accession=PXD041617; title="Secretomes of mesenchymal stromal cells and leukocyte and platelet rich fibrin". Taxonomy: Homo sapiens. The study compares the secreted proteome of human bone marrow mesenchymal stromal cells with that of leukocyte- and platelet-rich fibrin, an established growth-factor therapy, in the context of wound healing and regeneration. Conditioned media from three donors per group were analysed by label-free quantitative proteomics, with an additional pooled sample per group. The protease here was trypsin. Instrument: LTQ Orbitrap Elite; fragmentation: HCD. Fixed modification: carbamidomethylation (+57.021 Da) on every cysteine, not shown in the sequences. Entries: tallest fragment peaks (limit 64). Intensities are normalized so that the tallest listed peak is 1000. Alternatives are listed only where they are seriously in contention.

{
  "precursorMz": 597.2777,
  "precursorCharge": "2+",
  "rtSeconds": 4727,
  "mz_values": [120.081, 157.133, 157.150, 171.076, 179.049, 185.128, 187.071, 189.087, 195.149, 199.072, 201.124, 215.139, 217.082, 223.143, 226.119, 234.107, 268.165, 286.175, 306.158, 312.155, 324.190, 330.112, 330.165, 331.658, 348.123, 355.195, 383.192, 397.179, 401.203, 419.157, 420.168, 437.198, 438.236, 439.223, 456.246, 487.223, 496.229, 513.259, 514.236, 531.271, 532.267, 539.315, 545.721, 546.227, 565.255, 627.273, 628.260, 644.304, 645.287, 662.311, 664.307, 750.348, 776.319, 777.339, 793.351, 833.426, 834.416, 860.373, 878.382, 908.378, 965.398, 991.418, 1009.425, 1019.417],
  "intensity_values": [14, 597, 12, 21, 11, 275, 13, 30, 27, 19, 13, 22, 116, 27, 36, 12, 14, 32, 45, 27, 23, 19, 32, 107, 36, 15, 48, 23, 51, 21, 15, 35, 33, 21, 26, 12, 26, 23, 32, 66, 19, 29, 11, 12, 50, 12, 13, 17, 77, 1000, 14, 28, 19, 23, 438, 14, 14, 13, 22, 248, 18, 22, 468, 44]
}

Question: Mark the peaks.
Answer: 306.158 (y2 +RM); 437.198 (y3 +M); 565.255 (y4 +Q); 662.311 (y5 +P); 331.658 (y5^2); 793.351 (y6 +M); 397.179 (y6^2); 908.378 (y7 +D); 1009.425 (y8 +T); 185.128 (b2 +AL); 286.175 (b3 +T); 401.203 (b4 +D); 420.168 (y3-NH3); 645.287 (y5-NH3); 776.319 (y6-NH3); 991.418 (y8-H2O); 268.165 (b3-H2O); 383.192 (b4-H2O); 514.236 (b5-H2O); 157.133 (a2); 189.087 (int TD-CO); 199.072 (int TD-H2O); 215.139 (int LT); 217.082 (int TD); 226.119 (int PQ); 312.155 (int LTD-H2O); 330.112 (int TDM-H2O); 330.165 (int LTD); 348.123 (int TDM); 513.259 (int PQMR)

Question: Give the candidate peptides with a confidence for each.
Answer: ALTDMPQMRM
How sure: firm

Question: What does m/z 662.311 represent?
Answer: Assignment for m/z 662.311: y5, i.e. the last 5 residues (PQMRM), charge 1+.

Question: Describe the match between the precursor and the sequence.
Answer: The error is +0.5 ppm relative to the theoretical m/z of 597.2774.